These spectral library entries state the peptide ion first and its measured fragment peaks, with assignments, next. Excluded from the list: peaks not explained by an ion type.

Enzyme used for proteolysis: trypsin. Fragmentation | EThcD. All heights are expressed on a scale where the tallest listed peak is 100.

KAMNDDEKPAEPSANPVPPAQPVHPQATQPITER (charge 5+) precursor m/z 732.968
- 348.206=5 c(3)
- 462.249=8 c(4)
- 559.270=2 c(10)(2+)
- 565.925=10 b(16)(3+)
- 577.276=4 c(5)
- 598.948=100 b(17)(3+)
- 622.998=46 y(17)(3+)
- 623.332=65 y(17)(3+) 13C
- 692.304=2 c(6)
- 727.385=7 z(6)
- 751.348=3 c(14)(2+)
- 799.860=3 b(15)(2+)
- 821.344=9 c(7)
- 854.439=3 y(24)(3+)
- 856.898=17 c(16)(2+)
- 885.470=2 y(16)(2+)
- 897.919=39 b(17)(2+)
- 921.789=6 c(26)(3+)
- 933.993=99 y(17)(2+)
- 947.828=10 z(27)(3+)
- 975.517=14 z(18)(2+)
- 979.148=7 c(28)(3+)
- 990.841=7 z(28)(3+)
- 1027.523=3 z(9)
- 1067.527=11 z(30)(3+)
- 1091.877=3 c(31)(3+)
- 1105.544=5 z(31)(3+)
- 1149.223=4 z(32)(3+)
- 1160.096=3 z(22)(2+)
Probability: 99%

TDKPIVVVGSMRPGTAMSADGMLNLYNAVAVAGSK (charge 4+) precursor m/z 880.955
- 219.134=30 z(2)+1
- 234.144=25 y(2)
- 291.166=40 y(3)
- 362.203=74 y(4)
- 516.290=34 z(6)
- 532.308=30 y(6)
- 572.339=36 c(5)
- 671.408=46 c(6)
- 686.396=30 z(8)
- 699.400=38 c(13)(2+)
- 727.910=29 c(14)(2+)
- 778.434=90 c(15)(2+)
- 813.953=51 c(16)(2+)
- 848.098=53 b(25)(3+)
- 876.455=28 precursor-18(4+)
- 876.699=60 precursor-17(4+)
- 876.949=93 precursor-17(4+) 13C
- 877.198=100 precursor-17(4+) 13C2
- 926.565=33 c(9)
- 958.506=58 c(19)(2+)
- 979.517=37 y(10)
- 997.169=40 b(29)(3+)
- 1013.596=29 c(10)
- 1016.020=40 c(20)(2+)
- 1020.849=25 b(30)(3+)
- 1044.530=30 c(21)(2+)
- 1053.870=71 b(31)(3+)
- 1077.552=41 b(32)(3+)
- 1096.901=84 z(33)(3+)
- 1131.242=78 c(34)(3+)
- 1135.248=51 z(34)(3+)
- 1144.635=71 c(11)
- 1189.589=62 z(24)(2+)
- 1255.103=36 z(25)(2+)
- 1298.624=44 z(26)(2+)
- 1418.708=48 c(27)(2+)
- 1426.200=45 z(29)(2+)
- 1454.222=32 c(28)(2+)
- 1475.734=40 z(30)(2+)
- 1503.762=48 c(29)(2+)
- 1539.277=62 c(30)(2+)
- 1588.811=80 y(32)(2+)
- 1624.331=63 c(32)(2+)
- 1644.841=53 z(33)(2+)
- 1764.863=25 z(18)
- 1967.943=27 z(20)+1
Probability: 99%